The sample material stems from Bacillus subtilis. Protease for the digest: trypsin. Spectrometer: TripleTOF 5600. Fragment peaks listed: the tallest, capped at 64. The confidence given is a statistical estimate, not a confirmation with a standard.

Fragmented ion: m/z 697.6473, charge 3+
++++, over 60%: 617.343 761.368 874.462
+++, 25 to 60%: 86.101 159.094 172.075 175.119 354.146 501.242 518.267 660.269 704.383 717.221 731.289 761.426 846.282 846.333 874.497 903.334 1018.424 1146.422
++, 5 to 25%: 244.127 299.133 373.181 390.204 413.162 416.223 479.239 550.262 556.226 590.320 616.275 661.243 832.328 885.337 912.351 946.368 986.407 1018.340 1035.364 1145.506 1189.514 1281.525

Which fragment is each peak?
175.119 [y1], 390.204 [y4], 518.267 [y5], 617.343 [y6], 874.462 [y9], 616.275 [b6], 731.289 [b7], 846.333 [b8], 903.334 [b9], 1146.422 [b11], 373.181 [y4-NH3], 501.242 [y5-NH3], 885.337 [b9-H2O], 244.127 [int. GSV]

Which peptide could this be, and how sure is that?
- DASREGDDGDQALGSVQGSAR: 99%